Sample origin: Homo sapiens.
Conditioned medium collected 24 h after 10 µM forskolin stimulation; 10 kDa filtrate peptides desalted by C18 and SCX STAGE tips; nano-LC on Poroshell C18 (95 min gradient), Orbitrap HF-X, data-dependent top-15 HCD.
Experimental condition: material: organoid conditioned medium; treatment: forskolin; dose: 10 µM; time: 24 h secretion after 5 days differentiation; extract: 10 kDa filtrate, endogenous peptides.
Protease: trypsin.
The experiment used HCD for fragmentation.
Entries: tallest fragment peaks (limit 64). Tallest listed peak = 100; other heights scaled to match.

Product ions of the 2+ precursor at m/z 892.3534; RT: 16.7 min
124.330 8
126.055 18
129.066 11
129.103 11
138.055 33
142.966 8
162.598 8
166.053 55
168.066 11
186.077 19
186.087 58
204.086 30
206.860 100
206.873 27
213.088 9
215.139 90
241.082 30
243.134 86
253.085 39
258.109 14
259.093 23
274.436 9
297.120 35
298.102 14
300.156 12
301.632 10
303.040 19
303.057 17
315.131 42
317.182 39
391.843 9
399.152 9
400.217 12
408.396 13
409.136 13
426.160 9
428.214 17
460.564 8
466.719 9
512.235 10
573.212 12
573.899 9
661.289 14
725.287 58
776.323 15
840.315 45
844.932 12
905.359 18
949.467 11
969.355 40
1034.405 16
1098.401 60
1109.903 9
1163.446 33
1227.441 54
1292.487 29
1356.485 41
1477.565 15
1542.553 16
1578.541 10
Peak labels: 166.053 y1 +M(ox), 253.085 y2 +S, 725.287 y6, 840.315 y7 +D, 969.355 y8 +E, 1098.401 y9 +E, 1227.441 y10 +E, 1356.485 y11 +E, 243.134 b2 +LE, 300.156 b3 +G, 428.214 b4 +Q, 661.289 y6-CH4SO, 905.359 y8-CH4SO, 1034.405 y9-CH4SO, 1163.446 y10-CH4SO, 1292.487 y11-CH4SO, 1477.565 y13-CH4SO, 215.139 a2, 400.217 a4, 297.120 int. EGQ-H2O, 315.131 int. EGQ
Call: LEGQEEEEDNRDSSM(ox) (99%)
Mods: oxidation on M15
Molecular formula: C67H106N20O35S
Precursor mass error: +4.1 ppm
Cleavages seen: 10 of 14
Observed mass: 1782.692 Da